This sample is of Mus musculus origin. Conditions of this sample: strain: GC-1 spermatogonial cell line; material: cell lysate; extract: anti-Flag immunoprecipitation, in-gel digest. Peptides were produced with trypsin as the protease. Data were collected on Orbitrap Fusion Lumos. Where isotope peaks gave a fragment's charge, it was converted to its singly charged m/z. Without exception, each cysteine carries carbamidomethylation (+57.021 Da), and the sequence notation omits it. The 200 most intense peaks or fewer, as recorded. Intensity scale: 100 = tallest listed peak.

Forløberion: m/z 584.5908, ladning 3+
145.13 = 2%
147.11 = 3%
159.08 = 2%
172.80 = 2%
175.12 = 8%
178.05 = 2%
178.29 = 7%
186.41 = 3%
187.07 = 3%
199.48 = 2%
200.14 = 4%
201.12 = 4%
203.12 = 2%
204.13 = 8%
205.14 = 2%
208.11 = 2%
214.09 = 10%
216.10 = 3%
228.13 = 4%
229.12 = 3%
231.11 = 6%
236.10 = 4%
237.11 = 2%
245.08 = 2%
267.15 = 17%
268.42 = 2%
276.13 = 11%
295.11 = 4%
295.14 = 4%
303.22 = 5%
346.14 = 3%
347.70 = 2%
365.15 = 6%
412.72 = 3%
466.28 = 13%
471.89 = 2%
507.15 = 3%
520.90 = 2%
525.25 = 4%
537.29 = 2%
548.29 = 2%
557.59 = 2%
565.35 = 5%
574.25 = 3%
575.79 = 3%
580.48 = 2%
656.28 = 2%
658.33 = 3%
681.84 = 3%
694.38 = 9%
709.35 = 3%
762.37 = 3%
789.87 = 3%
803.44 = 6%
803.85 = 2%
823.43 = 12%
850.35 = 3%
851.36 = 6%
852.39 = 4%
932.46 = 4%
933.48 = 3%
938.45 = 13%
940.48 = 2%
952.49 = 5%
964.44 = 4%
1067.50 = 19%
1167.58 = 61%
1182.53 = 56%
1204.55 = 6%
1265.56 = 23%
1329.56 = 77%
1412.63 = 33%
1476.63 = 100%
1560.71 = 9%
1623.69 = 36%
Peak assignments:
  175.12 y1 +R
  303.22 y2 +K
  466.28 y3 +Y
  565.35 y4 +V
  694.38 y5 +E
  347.70 y5++
  823.43 y6 +E
  938.45 y7 +D
  1067.50 y8 +E
  1182.53 y9 +D
  1329.56 y10 +M[+15.9949]
  1476.63 y11 +F
  1623.69 y12 +F
  276.13 b3 +GAF
  525.25 y8-H2O++
  1265.56 y10-CH4SO
  656.28 y10-H2O++
  1412.63 y11-CH4SO
  803.85 y12-NH3++
  201.12 int. EV-CO
  229.12 int. EV
  245.08 int. DE
  267.15 int. FF-CO
  295.11 int. FM[+15.9949]
  295.14 int. FF
Candidate sequences: {"GAFFM[+15.9949]DEDEEVYKR": "confident, 99%"}
Modified residues: oxidation on M5
Monoisotopic mass: 1750.7509 Da
Backbone bonds with an ion: 12 of 13
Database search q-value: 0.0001
Protein: Microfibrillar-associated protein 1A (Mfap1a, C0HKD8)
Taxon: Mus musculus
Measured neutral mass: 1750.751 Da
Order taken from the database: G1-A2